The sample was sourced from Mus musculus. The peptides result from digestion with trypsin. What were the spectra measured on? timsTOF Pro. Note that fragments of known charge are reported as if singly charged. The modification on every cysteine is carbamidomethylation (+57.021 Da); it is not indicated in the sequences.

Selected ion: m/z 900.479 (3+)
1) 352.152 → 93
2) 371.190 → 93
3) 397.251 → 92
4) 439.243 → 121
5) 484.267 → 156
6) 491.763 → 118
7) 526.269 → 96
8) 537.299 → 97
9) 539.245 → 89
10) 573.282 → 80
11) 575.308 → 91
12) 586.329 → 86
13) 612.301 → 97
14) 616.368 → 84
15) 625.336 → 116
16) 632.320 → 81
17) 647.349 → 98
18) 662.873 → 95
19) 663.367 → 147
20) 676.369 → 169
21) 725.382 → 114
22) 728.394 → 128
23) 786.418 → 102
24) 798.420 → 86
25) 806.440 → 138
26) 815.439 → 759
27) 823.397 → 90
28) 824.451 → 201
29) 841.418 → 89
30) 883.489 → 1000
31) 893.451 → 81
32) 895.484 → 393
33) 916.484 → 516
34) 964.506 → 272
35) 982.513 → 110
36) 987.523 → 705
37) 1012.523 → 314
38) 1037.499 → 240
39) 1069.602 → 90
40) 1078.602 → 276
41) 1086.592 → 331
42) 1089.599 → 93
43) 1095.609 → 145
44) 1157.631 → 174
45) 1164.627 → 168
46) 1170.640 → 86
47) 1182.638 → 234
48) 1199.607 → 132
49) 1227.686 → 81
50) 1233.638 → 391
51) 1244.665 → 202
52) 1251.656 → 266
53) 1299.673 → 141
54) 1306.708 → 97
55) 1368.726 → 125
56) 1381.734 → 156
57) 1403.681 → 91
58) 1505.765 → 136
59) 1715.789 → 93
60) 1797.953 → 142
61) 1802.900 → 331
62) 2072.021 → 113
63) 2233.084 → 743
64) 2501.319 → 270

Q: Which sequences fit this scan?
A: TPPGIASTVASLSSVSSAVATPASYHLK (99%)

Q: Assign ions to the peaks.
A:
m/z 397.251: y3
m/z 537.299: b6
m/z 647.349: y5
m/z 725.382: b8
m/z 798.420: y7-NH3
m/z 806.440: b9-H2O
m/z 815.439: y7
m/z 824.451: b9
m/z 895.484: b10
m/z 916.484: y8
m/z 964.506: b11-H2O
m/z 982.513: b11
m/z 987.523: y9
m/z 1086.592: y10
m/z 1095.609: b12
m/z 1157.631: y11
m/z 1164.627: b13-H2O
m/z 1182.638: b13
m/z 1244.665: y12
m/z 1251.656: b14-H2O
m/z 1299.673: y27^2
m/z 1368.726: b15
m/z 2501.319: y26

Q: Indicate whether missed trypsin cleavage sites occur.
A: Zero.